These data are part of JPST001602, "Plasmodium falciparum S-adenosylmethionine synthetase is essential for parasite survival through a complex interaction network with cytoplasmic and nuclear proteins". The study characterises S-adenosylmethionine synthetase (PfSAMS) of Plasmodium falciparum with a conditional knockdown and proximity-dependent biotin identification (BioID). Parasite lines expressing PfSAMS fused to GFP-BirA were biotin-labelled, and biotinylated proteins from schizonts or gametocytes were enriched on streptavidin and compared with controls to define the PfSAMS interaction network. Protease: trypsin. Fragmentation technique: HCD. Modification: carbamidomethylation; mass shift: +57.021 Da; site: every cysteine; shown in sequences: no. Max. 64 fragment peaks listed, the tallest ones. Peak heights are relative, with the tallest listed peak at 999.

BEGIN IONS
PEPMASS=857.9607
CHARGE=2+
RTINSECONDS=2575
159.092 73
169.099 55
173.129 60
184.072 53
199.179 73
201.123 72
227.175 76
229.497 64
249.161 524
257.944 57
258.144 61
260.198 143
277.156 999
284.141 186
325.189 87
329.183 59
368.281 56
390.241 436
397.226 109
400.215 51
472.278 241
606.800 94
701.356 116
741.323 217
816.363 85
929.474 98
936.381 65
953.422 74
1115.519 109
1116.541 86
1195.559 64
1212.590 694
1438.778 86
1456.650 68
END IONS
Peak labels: 159.092 is Imm-W | 199.179 is internal II-CO | 227.175 is internal II | 249.161 is a2 | 260.198 is y2 | 277.156 is b2 | 284.141 is internal PW | 390.241 is b3 | 397.226 is internal LPW | 472.278 is y4 | 606.800 is y10^2+ | 701.356 is y6 | 741.323 is internal PWIDND | 1195.559 is y10-NH3 | 1212.590 is y10 | 1438.778 is y12
First choice: YIILPWIDNDPDIK, probability 0.99
Mods: none | Formula: C82H123N17O23 | Monoisotopic mass: 1713.8978 Da | Mass error: +5.3 ppm | Intensity explained: 77% | Bonds covered: 6 of 13 | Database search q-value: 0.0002 | Neutral mass: 1713.907 Da | Order not fixed by the main ion series: Y1-I2, P5-D8, N9-D10, P11-D12, I13-K14